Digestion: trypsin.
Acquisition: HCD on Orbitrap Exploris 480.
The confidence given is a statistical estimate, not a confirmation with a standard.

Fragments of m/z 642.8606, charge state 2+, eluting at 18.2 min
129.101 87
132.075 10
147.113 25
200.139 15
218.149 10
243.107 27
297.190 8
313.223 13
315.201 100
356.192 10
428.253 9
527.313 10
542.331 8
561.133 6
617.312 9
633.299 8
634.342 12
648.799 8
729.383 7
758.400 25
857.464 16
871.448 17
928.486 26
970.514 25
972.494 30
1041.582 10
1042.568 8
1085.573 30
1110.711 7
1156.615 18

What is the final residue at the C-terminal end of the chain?
K, lysine.

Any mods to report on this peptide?
No reportable modification.

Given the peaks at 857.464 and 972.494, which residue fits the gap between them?
They sit 115.030 apart, and that matches aspartate (D) (residue mass 115.027).

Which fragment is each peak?
- 147.113: y1
- 218.149: y2
- 315.201: y3
- 542.331: y5
- 758.400: y7
- 857.464: y8
- 972.494: y9
- 1085.573: y10
- 1156.615: y11
- 200.139: b2
- 313.223: b3
- 428.253: b4
- 527.313: b5
- 871.448: b8
- 970.514: b9
- 129.101: y1-H2O
- 297.190: y3-H2O
- 634.342: parent-NH3^2+

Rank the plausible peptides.
KAIDVSEQVPAK, 0.99

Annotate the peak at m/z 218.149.
mz=218.149; ion=y2; description=the last 2 residues (AK), charge 1+

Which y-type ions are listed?
y1, y2, y3, y5, y7, y8, y9, y10 and y11.

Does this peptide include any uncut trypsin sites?
The number of missed sites is 1: after K1.

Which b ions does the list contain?
b2, b3, b4, b5, b8 and b9.